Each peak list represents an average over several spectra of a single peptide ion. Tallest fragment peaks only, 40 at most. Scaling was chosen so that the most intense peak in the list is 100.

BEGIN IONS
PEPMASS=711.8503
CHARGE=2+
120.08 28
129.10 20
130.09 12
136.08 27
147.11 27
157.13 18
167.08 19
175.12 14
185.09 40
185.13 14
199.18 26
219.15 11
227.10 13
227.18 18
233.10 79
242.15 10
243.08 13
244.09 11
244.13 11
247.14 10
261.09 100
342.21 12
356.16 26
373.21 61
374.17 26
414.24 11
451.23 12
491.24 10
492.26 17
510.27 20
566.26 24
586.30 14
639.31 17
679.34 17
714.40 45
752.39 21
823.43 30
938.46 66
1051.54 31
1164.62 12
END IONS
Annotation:
ion	m/z
y_1+ +K	147.11
y_3+ +PE	373.21
y_4+ +H	510.27
y_5+ +E	639.31
y_7+ +AI	823.43
y_8+ +D	938.46
y_9+ +L	1051.54
y_10+ +L	1164.62
y_1-H2O+	129.10
y_1-NH3+	130.09
y_4-H2O+	492.26
int LLD	342.21
int AIEH	451.23
ID: E(-18.01)M(+15.99)LLDAIEHPEK
Estimated confidence: 0.99
Other contenders: nothing close
Modifications: cyclisation to pyroglutamate on E1 and oxidation on M2 | Bonds covered: 8 of 11 | Source protein: PFL-like enzyme TdcE (tdcE, P42632) | Order taken from the database: E1-M2, A6-I7, P10-E11

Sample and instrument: The biological material was derived from Escherichia coli. Fragmentation: HCD.